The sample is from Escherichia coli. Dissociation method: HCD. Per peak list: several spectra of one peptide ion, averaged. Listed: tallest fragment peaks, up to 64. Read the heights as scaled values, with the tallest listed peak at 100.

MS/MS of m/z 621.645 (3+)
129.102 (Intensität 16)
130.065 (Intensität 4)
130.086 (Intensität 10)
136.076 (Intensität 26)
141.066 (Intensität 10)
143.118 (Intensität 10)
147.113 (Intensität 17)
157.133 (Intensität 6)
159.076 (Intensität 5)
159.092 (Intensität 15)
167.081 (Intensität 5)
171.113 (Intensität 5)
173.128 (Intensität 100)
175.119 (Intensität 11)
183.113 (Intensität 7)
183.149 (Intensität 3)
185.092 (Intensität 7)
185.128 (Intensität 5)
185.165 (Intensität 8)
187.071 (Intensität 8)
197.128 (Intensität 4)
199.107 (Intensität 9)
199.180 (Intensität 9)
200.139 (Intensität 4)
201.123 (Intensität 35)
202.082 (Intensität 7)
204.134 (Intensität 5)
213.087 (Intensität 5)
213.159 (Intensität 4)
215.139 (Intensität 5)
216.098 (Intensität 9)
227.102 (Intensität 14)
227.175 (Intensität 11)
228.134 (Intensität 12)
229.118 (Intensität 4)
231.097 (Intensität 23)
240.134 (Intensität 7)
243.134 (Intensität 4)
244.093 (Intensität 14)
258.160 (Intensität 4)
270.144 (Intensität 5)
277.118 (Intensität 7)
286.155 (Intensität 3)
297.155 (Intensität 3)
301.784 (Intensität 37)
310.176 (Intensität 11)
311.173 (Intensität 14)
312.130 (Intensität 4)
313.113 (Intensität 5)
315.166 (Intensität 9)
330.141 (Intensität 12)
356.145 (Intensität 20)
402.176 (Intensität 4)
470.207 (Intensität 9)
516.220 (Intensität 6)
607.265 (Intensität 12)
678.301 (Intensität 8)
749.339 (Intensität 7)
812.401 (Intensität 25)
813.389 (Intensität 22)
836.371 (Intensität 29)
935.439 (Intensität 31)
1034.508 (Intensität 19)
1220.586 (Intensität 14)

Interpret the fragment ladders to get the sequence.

Converting the precursor at m/z 621.645 (3+) to neutral mass gives 1861.913 Da.

y ions: C-terminus first, starting mass water plus a proton (19.018):
y1 147.113: +128.095 = K
y2 310.176: +163.063 = Y
y? 470.207: +160.031 = a gap that fits C + G (order open)
y? 607.265: +137.058 = H
y? 678.301: +71.036 = A
y? 749.339: +71.038 = A
y? 836.371: +87.032 = S
y? 935.439: +99.068 = V
y? 1034.508: +99.069 = V
y? 1220.586: +186.078 = W
The last y ion falls 642.33 short of MH+, which corresponds to a stretch of undetermined residues

Partial sequence: <gap 642.33>WVVSAAH<gap 160.031>YK.

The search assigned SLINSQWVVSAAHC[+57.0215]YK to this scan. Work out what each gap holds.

The gap of 642.33 is SLINSQ, calculated 642.334.
The gap of 160.031 is C[+57.0215], calculated 160.031.
Calculated mass 1861.915 Da; observed 1861.913 Da.

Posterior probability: 99%
Peaks accounted for: 147.113 [y1 +K]; 310.176 [y2 +Y]; 470.207 [y3 +C[+57.0215]]; 607.265 [y4 +H]; 678.301 [y5 +A]; 749.339 [y6 +A]; 836.371 [y7 +S]; 935.439 [y8 +V]; 1034.508 [y9 +V]; 1220.586 [y10 +W]; 201.123 [b2 +SL]; 129.102 [y1-H2O]; 130.086 [y1-NH3]; 183.113 [b2-H2O]; 812.401 [b7-NH3]; 173.128 [a2]; 141.066 [internal-SA-H2O]; 159.076 [internal-SA]; 199.180 [internal-LI-CO]; 200.139 [internal-IN-CO]; 202.082 [internal-NS]; 216.098 [internal-SQ]; 227.175 [internal-LI]; 228.134 [internal-IN]; 258.160 [internal-WV-CO]; 286.155 [internal-WV]; 297.155 [internal-INS-H2O]; 312.130 [internal-NSQ-H2O]; 315.166 [internal-INS]; 330.141 [internal-NSQ]; 402.176 [internal-SQW]; 516.220 [internal-NSQW]; 136.076 [immonium Y]; 159.092 [immonium W]